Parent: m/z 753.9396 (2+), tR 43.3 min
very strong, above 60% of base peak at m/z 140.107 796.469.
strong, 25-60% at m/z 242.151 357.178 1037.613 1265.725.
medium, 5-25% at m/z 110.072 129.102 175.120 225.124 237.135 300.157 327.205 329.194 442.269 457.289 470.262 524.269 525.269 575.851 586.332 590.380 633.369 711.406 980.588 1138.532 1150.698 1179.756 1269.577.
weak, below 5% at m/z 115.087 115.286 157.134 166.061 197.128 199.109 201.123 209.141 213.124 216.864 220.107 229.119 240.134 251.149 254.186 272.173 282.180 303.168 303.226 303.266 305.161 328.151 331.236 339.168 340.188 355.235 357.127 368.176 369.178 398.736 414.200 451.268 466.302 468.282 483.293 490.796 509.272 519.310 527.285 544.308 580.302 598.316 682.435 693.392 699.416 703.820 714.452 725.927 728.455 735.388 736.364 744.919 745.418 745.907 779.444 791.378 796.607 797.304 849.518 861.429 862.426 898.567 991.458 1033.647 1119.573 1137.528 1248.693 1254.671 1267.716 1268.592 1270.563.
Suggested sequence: GK(+56.03)DIGK(+56.03)PIEKGPR
Conf.: probable
Other candidates: n/a
Chemical formula: C67H115N19O20
Theoretical neutral mass: 1505.8566 Da
Precursor mass error: +5.4 ppm
Explained intensity: 60%
Cleavages seen: 11 of 12
Measured neutral mass: 1505.865 Da
Explained peaks: y1 (175.120), int(DI-28) (201.123), b2-17 (225.124), int(DI) (229.119), b2 (242.151), int(K(+56.03)P-28) (254.186), y2 (272.173), int(K(+56.03)P) (282.180), int(K(+56.03)D) (300.157), y3 (329.194), b3-18 (339.168), int(PIE) (340.188), int(IGK(+56.03)) (355.235), b3 (357.178), y7^2+ (398.736), a4 (442.269), y4 (457.289), int(PIEK) (468.282), b4 (470.262), y8^2+ (490.796), b5-18 (509.272), y9^2+ (519.310), b5 (527.285), y10^2+ (575.851), y5 (586.332), y11^2+ (633.369), b6-18 (693.392), y6 (699.416), b6 (711.406), prec-17^2+ (745.418), y7-17 (779.444), y7 (796.469), y8 (980.588), y9 (1037.613), y10 (1150.698), y11-17 (1248.693), y11 (1265.725)

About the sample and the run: Taxon: Homo sapiens. Experimental condition: strain: U2OS; material: cells (histone gel bands from total extract). The digest was prepared with trypsin. Instrument = Q Exactive HF; fragmentation = HCD.